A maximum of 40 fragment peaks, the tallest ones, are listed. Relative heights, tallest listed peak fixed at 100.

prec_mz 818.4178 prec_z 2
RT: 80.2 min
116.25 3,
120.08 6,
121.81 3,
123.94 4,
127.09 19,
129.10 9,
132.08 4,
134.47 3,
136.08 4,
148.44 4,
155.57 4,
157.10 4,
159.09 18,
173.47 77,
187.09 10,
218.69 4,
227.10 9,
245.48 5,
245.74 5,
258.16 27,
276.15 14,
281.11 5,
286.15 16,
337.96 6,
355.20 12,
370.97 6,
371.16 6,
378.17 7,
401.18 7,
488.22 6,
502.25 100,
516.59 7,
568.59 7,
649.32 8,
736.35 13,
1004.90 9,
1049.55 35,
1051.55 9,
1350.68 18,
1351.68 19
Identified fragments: y2 (276.15), y4 (502.25), y5 (649.32), y6 (736.35), y9 (1049.55), y12 (1350.68), b2 (286.15), b3 (401.18), b4 (488.22), a2 (258.16), PE internal (227.10), PEK internal (355.20), imm. F (120.08), imm. W (159.09), y12 isotope (1351.68)
Suggested sequence: VWDSVSIISFPEKE
Estimated confidence: near certain
PTMs: none
Monoisotopic mass: 1634.8192 Da
Precursor error: +1.1 ppm
Matched intensity: 58%
Protein's organism: Homo sapiens
Precursor neutral mass: 1634.821 Da

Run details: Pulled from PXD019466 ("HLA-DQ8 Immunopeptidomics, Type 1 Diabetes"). The sample under study is from Homo sapiens. Experimental condition: material: B lymphoblastoid cells (EBV-transformed), HLA-DQ8 immunopurified peptides; extract: anti-HLA-DQ immunoaffinity, acid elution. Measurement was carried out with no protease digestion. Tandem mass spectra were obtained on Orbitrap Fusion.